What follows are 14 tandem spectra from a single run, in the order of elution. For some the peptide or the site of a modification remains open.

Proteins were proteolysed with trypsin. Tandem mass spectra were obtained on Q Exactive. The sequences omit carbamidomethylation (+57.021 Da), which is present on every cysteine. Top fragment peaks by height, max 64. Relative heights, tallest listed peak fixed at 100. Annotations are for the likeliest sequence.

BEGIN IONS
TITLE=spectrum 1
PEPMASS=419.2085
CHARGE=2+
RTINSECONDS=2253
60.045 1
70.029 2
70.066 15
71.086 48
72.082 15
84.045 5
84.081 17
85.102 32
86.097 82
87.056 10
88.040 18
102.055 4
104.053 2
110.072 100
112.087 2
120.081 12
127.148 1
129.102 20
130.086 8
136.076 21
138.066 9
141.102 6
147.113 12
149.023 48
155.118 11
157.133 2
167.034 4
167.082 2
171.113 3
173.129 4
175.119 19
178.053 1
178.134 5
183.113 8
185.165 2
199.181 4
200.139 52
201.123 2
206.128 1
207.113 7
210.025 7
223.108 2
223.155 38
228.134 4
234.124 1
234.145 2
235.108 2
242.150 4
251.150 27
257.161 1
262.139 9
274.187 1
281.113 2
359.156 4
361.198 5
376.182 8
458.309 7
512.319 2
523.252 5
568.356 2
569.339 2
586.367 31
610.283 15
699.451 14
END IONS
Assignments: immonium S 60.045, immonium K-NH3 84.081, immonium L/I 86.097, a1 87.056, immonium D 88.040, immonium F 120.081, y1-H2O 129.102, y1-NH3 130.086, y1 147.113, a2 200.139, b2 228.134, y2 262.139, y3-NH3 359.156, y3 376.182, y4 523.252, y5 610.283
Leading candidate: NISFNDK
Chance of being right: 0.90
Chemical formula: C36H56N10O13

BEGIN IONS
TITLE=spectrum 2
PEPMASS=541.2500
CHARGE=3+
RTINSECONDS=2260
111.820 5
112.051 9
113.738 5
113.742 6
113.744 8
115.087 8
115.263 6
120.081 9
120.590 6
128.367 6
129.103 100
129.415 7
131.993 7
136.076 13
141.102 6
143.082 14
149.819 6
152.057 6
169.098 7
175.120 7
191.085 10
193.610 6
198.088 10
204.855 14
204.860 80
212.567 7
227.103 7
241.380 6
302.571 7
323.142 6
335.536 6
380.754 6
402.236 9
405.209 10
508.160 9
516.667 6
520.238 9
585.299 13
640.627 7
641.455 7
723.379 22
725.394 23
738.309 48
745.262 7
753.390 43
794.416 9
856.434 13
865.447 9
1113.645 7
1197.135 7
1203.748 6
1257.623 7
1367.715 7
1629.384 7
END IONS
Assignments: y1-H2O 129.103, y4 405.209, y5 520.238, b5 585.299, a7 725.394, y7 738.309, b7 753.390
Leading candidate: LGREEPAMSMDSNGK
Chance of being right: 0.90
Chemical formula: C64H108N20O25S2

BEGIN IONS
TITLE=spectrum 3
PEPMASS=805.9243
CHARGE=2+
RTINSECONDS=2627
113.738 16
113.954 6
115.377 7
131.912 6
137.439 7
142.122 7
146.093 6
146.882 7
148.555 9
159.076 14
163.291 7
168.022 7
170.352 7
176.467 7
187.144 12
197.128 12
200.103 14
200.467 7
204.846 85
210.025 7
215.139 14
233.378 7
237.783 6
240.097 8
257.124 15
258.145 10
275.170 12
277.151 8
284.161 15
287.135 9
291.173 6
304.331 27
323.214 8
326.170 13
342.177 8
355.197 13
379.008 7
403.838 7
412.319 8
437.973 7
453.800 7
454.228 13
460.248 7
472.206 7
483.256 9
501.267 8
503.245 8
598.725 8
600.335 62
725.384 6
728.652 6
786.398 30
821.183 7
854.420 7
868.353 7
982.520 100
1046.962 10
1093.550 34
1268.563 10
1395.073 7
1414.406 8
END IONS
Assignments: internal-SA 159.076, a2 187.144, b2-H2O 197.128, internal-AQ 200.103, b2 215.139, internal-QQ 257.124, y2-NH3 258.145, y2 275.170, b3-H2O 284.161, internal-SAQ 287.135, internal-PDL 326.170, b4-H2O 355.197, internal-PDLQ 454.228, b5-H2O 483.256, b5 501.267, y5 600.335, y7 786.398, y9 982.520, y10-NH3 1093.550
Leading candidate: ITSAQQPVGEPDLQK
Chance of being right: 0.90
Chemical formula: C69H115N19O25

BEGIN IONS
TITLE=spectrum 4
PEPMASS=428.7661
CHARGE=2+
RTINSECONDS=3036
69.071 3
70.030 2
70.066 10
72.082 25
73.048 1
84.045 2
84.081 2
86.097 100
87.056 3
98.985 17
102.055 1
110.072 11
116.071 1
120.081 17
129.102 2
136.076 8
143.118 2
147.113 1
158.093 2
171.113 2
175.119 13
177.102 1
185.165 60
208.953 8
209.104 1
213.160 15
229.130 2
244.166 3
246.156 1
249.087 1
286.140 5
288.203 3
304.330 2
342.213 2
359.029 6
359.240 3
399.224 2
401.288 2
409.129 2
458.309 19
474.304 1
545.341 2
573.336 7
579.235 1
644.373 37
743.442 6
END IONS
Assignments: immonium V 72.082, immonium L/I 86.097, internal-VA-CO 143.118, y1-NH3 158.093, internal-VA 171.113, y1 175.119, a2 185.165, b2 213.160, y2-NH3 229.130, y2 246.156, internal-VAD 286.140, y3-NH3 342.213, y3 359.240, b4 399.224, y4 458.309, y5 573.336, y6 644.373, y7 743.442
Leading candidate: IVADVLAR
Chance of being right: 0.99
Chemical formula: C38H69N11O11

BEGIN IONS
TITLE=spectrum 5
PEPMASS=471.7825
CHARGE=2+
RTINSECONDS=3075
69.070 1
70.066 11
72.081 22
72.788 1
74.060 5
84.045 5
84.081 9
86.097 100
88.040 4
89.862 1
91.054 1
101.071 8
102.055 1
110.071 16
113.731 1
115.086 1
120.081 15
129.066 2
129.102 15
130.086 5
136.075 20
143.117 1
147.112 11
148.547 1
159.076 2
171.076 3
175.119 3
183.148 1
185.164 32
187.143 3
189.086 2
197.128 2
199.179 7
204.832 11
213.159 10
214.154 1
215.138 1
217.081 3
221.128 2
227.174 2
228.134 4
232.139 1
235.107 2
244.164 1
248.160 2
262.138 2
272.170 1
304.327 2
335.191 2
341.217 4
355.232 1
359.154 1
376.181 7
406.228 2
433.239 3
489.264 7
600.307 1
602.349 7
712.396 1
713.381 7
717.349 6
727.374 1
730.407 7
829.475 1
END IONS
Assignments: immonium V 72.081, immonium Q-NH3 84.045, immonium K-NH3 84.081, immonium L/I 86.097, immonium D 88.040, immonium Q 101.071, y1-H2O 129.102, y1-NH3 130.086, y1 147.112, a2 185.164, internal-LL-CO 199.179, b2 213.159, internal-LL 227.174, internal-VQ 228.134, y2 262.138, b3 341.217, internal-QLL 355.232, y3-NH3 359.154, y3 376.181, y4 489.264, y5 602.349, y6-H2O 712.396, y6-NH3 713.381, y6 730.407, y7 829.475
Leading candidate: IVQLLNDK
Chance of being right: 0.90
Chemical formula: C42H75N11O13

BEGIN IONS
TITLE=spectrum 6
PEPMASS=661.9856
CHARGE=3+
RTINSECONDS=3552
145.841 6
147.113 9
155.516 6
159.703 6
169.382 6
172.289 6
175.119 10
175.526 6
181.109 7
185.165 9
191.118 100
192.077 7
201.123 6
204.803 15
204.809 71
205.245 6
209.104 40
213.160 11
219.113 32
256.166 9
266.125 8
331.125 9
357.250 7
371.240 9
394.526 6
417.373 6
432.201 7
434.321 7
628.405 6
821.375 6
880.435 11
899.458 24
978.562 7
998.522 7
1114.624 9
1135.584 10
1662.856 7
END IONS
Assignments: y1 175.119, a2 191.118, b2 219.113, y3 371.240, y8 899.458, y9 998.522, y10 1135.584
Leading candidate: AFEGEDVTHVEGEVNPVR
Chance of being right: 0.90
Chemical formula: C85H130N24O31

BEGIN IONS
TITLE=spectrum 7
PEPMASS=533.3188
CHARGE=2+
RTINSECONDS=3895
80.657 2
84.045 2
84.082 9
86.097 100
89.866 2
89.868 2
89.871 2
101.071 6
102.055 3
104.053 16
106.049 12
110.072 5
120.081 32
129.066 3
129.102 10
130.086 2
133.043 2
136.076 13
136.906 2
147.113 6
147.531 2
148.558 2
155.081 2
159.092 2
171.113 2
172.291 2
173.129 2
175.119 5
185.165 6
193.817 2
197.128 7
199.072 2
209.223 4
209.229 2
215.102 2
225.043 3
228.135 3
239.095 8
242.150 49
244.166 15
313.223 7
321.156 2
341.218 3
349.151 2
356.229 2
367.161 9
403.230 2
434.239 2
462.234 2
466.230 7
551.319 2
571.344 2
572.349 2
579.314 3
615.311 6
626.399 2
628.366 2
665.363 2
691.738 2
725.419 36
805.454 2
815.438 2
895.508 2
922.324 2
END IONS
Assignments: immonium K-NH3 84.082, immonium L/I 86.097, a2 101.071, b2 129.066, y1-H2O 129.102, y1-NH3 130.086, y1 147.113, internal-PG 155.081, internal-GL 171.113, internal-VP 197.128, internal-DV 215.102, b3 242.150, a4 313.223, b4 341.218, internal-PGPD 367.161, internal-PGPDV 466.230, y5 571.344, internal-PGPDVL 579.314, y6 628.366, y7 725.419
Leading candidate: AGLVPGPDVLK
Chance of being right: 0.80

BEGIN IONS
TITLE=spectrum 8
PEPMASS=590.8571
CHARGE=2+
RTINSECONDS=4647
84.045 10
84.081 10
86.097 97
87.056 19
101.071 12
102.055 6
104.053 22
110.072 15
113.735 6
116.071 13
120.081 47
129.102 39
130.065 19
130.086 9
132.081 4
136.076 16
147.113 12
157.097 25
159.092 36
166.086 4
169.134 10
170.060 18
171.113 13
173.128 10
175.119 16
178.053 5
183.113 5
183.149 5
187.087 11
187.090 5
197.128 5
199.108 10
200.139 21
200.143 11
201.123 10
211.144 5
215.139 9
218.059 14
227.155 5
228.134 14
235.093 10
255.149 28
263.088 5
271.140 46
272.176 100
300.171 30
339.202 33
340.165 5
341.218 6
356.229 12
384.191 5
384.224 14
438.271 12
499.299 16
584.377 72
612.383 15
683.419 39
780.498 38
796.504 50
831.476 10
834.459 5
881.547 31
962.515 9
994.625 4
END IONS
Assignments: immonium Q-NH3 84.045, immonium K-NH3 84.081, immonium L/I 86.097, immonium Q 101.071, y1-H2O 129.102, y1-NH3 130.086, y1 147.113, immonium W 159.092, a2 272.176, b2 300.171, internal-PLQ 339.202, internal-LQV 341.218, y3-H2O 356.229, internal-VPLQ 438.271, y5 584.377, y7 780.498, y8 881.547, y9 994.625
Leading candidate: WITPVPLQVK
Chance of being right: 0.90
Chemical formula: C58H93N13O13

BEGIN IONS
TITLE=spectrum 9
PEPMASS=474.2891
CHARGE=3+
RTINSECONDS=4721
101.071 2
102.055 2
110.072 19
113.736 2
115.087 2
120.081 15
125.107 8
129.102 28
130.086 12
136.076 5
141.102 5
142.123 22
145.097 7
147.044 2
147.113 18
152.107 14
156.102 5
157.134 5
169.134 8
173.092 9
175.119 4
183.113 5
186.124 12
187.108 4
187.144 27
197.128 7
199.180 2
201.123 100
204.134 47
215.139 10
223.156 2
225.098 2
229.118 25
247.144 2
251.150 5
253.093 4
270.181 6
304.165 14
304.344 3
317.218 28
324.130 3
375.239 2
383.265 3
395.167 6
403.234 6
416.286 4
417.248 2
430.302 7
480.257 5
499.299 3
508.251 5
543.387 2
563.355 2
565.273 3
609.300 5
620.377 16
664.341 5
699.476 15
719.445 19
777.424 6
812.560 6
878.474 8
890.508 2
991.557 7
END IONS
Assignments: immonium H 110.072, y1-H2O 129.102, y1-NH3 130.086, y1 147.113, b3++ 186.124, a2 187.144, b2-H2O 197.128, b2 215.139, y3 317.218, internal-VLAV 383.265, y4 430.302, b8 991.557
Leading candidate: TIRRHNNVLAVK
Chance of being right: 0.65
Further peaks fit a co-eluting peptide: DIVGFVIGK (2+, m/z 474.28): y2 204.134, b2 229.118, y4 416.286, y5 563.355, y6 620.377, y7 719.445

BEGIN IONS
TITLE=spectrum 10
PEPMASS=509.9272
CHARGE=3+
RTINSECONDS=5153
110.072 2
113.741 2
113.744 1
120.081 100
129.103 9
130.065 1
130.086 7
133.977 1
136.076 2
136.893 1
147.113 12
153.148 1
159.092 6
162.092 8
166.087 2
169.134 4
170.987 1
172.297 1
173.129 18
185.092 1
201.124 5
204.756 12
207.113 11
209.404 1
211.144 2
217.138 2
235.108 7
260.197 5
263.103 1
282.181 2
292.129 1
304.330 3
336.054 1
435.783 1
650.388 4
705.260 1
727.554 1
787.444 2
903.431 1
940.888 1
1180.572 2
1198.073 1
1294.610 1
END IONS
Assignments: immonium H 110.072, immonium F 120.081, y1-H2O 129.103, y1-NH3 130.086, immonium Y 136.076, y1 147.113, internal-SL-CO 173.129, internal-SL 201.124, a2 207.113, b2 235.108, y2 260.197, internal-DF 263.103, internal-YQ 292.129, y5 650.388, y6 787.444, y9 1180.572
Leading candidate: FSLMDFHYQVLK
Chance of being right: 0.90
Chemical formula: C73H106N16O18S

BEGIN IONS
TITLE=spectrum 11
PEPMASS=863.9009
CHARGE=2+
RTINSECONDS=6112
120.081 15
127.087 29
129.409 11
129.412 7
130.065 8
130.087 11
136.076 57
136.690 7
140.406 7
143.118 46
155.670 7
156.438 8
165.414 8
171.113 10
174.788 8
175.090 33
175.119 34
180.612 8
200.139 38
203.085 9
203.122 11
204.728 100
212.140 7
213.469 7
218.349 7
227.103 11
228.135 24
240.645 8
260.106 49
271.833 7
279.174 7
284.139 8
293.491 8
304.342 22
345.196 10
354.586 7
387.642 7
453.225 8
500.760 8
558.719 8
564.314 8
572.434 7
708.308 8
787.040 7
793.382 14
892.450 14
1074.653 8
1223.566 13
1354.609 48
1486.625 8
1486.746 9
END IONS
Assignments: -
Leading candidate: no peptide assigned

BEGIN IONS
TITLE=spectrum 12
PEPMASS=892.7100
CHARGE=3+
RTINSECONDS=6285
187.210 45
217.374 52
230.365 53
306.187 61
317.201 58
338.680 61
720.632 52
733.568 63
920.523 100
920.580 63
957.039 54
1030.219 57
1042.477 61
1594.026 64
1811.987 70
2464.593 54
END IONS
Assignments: -
Leading candidate: unknown

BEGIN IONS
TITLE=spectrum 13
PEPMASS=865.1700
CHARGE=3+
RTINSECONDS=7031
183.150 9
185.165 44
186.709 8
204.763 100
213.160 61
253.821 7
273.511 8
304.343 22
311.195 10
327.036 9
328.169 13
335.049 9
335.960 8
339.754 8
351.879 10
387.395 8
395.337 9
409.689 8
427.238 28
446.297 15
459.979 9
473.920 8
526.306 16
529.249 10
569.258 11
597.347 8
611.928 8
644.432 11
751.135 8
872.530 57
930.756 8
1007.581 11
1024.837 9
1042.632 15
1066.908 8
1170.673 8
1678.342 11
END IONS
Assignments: -
Leading candidate: none found

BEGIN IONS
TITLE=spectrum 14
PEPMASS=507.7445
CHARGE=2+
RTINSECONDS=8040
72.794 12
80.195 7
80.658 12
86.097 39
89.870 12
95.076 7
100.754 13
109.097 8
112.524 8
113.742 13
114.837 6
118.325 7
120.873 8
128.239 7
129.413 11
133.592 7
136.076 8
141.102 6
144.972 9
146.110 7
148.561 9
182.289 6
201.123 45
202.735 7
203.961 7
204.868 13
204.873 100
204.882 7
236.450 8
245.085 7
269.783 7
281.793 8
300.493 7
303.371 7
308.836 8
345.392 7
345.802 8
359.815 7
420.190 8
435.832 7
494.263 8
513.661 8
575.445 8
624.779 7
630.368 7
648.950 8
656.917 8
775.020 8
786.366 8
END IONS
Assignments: -
Leading candidate: unknown